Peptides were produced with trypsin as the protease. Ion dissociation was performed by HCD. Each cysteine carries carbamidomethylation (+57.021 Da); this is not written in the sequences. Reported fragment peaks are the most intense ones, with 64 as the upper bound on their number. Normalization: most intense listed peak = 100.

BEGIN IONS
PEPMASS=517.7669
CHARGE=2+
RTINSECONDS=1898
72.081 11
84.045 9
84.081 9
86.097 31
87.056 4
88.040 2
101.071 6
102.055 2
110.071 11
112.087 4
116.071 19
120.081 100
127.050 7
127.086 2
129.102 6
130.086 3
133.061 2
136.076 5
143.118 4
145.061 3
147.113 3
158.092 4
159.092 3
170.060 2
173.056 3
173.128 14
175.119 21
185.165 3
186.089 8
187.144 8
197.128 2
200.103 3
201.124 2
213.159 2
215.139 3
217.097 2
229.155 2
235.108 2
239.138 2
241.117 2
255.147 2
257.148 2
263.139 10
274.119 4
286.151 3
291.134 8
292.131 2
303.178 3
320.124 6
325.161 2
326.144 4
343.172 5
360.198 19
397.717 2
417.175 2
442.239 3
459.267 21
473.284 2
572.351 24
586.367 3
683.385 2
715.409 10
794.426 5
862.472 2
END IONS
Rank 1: GDFE(+14.02)LVGQR
Conf.: 85%
Competing matches: something unlisted - 15%
Modifications: methylation on E4
Calculated mass: 1033.5193 Da
Backbone bonds with an ion: 7 of 8
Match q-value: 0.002
Precursor neutral mass: 1033.519 Da
Peaks accounted for: 72.08 [imm(V)], 84.05 [imm(Q-NH3)], 86.10 [imm(L/I)], 88.04 [imm(D)], 101.07 [imm(Q)], 112.09 [imm(R-NH3)], 120.08 [imm(F)], 145.06 [a2], 158.09 [y1-NH3], 173.06 [b2], 175.12 [y1], 185.17 [internal LV-CO], 186.09 [internal GQ], 213.16 [internal LV], 229.16 [internal E(+14.02)L-CO], 239.14 [internal E(+14.02)L-H2O], 257.15 [internal E(+14.02)L], 263.14 [internal FE(+14.02)-CO], 286.15 [y2-NH3], 291.13 [internal FE(+14.02)], 292.13 [a3], 303.18 [y2], 320.12 [b3], 343.17 [y3-NH3], 360.20 [y3], 442.24 [y4-NH3], 459.27 [y4], 572.35 [y5], 715.41 [y6], 862.47 [y7]